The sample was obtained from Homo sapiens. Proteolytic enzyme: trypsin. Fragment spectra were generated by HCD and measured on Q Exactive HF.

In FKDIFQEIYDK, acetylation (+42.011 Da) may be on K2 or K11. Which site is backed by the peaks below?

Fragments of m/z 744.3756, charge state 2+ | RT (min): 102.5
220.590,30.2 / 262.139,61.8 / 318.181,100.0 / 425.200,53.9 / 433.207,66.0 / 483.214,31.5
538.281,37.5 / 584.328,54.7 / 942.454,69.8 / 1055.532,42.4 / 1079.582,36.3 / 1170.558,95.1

Ion evidence (b2 at 318.181, y7 at 942.454 and y9 at 1170.558) fits K2, not K11. With the modification at K2, the peptide reads FK[Acetyl]DIFQEIYDK.

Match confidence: probable, 95%
Assignments:
262.139: y2 +DK
425.200: y3 +Y
538.281: y4 +I
942.454: y7 +FQE
1055.532: y8 +I
1170.558: y9 +D
318.181: b2 +FK[Acetyl]
433.207: b3 +D